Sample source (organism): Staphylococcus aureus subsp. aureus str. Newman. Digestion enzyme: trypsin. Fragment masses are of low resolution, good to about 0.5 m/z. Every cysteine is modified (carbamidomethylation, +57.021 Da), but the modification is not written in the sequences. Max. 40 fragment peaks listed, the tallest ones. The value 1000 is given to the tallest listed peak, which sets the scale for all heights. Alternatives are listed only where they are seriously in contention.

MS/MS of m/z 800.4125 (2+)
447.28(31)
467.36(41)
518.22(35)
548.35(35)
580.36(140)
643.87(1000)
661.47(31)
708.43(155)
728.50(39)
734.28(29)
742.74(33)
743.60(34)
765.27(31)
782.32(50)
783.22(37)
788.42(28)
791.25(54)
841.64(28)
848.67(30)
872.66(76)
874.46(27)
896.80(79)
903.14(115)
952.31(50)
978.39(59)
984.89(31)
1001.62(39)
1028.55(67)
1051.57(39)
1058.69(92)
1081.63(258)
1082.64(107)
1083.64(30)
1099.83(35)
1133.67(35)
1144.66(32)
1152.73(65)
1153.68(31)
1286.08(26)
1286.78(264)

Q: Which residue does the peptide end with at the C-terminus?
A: Lysine (K)

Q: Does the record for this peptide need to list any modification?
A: Yes; a heavy SILAC label on K14.

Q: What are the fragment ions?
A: y4 = 467.36, y5 = 580.36, y11^2 = 643.87, y12^2 = 708.43, b7 = 728.50, y6 = 743.60, y7 = 872.66, y8 = 1001.62, y9 = 1058.69, b10 = 1133.67, y11 = 1286.78

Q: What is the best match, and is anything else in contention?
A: ALEPMGEEYLNVVK[Label:13C(6)15N(2)]
Assignment confidence: 0.99